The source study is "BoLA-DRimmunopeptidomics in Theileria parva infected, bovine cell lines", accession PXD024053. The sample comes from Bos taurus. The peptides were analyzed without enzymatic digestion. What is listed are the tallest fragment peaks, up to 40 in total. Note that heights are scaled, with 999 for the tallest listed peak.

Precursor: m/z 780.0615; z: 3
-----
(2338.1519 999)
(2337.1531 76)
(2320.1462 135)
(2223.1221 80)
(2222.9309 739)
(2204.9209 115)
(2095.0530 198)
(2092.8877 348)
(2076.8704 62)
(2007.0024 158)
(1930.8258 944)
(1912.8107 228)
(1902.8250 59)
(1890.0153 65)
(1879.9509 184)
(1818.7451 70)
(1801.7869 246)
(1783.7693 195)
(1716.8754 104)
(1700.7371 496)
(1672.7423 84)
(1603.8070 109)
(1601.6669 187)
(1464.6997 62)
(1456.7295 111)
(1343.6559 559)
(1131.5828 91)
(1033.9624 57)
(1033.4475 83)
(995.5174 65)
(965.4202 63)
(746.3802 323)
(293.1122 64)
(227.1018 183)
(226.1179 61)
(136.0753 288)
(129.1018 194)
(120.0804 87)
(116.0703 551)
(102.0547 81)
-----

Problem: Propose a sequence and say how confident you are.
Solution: DKSGAYLFLPDGEAKPYVPRD
Est. probability: 99%
Other candidates: none

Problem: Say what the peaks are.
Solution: imm(E) at 102.0547, imm(F) at 120.0804, imm(Y) at 136.0753, b2-H2O at 226.1179, b2-NH3 at 227.1018, y6 at 746.3802, b9 at 995.5174, y10 at 1131.5828, y12 at 1343.6559, y13 at 1456.7295, b14 at 1464.6997, y14 at 1603.8070, y15 at 1716.8754, y16 at 1879.9509, y19 at 2095.0530, y20 at 2223.1221, p at 2338.1519

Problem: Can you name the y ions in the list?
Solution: y6, y10, y12, y13, y14, y15, y16, y19 and y20.

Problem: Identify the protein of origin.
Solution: Alpha-mannosidase (MAN2A2, E1BGJ4), residues 869 to 889.